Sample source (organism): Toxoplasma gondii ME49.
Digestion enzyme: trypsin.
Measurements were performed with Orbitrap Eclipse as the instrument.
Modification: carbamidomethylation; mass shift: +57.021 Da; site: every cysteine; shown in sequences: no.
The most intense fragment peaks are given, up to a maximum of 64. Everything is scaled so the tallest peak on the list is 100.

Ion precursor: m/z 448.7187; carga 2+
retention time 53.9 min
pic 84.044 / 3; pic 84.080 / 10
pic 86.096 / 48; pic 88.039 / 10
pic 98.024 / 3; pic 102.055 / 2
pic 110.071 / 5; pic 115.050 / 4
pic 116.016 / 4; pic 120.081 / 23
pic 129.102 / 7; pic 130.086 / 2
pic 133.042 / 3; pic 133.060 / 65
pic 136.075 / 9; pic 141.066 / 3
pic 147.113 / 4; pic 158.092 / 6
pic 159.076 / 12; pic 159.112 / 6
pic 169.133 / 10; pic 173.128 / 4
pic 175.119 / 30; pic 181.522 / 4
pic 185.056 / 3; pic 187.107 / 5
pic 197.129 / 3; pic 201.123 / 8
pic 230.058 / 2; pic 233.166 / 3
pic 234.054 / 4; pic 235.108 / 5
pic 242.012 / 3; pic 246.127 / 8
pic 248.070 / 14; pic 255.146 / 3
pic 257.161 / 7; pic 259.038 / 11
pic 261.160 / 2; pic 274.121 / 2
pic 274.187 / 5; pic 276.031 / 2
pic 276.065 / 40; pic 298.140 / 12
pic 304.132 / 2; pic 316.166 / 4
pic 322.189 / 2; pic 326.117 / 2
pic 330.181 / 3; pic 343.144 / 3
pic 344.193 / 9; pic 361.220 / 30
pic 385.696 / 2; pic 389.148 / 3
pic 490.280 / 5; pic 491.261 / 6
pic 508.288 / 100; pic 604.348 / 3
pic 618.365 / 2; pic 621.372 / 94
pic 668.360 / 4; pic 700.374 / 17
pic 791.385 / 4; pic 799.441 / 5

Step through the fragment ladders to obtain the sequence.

Neutral precursor mass: 895.423 Da, from m/z 448.7187 at charge 2+.

Beginning at water plus a proton (19.018), read the y ions from the C-terminus:
y1 175.119: +156.101 = R
y2 274.187: +99.068 = V
y3 361.220: +87.033 = S
y4 508.288: +147.068 = F
y5 621.372: +113.084 = L/I
Beyond the last y ion, up to the whole peptide (MH+): 275.06 = a gap that may be C(+57.02) + D (this step gives no order)

b series (read from the N-terminus; start 1.007, a proton):
b2 276.065: +275.058 = a gap that may be C(+57.02) + D (this step gives no order)
b3 389.148: +113.083 = L/I

Sequence with mass gaps: {275.058}LFSVR. I and L are not distinguished.

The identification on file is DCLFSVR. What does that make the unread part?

- DC[Carbamidomethyl]: calculated 275.058, observed 275.058
Its calculated mass is 895.422 Da, and the precursor gives 895.423.

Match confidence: 0.99
Fragment matches: y1 (175.119) | y2 (274.187) | y3 (361.220) | y4 (508.288) | y5 (621.372) | b2 (276.065) | b3 (389.148) | y1-NH3 (158.092) | y2-NH3 (257.161) | y3-NH3 (344.193) | y4-H2O (490.280) | y4-NH3 (491.261) | y5-NH3 (604.348) | a1 (88.039) | a2 (248.070) | SV-CO internal (159.112) | SV internal (187.107) | LF-CO internal (233.166) | FS internal (235.108) | CL-CO internal (246.127) | LF internal (261.160) | CL internal (274.121) | imm L/I (86.096) | imm F (120.081) | imm C(cam) (133.042)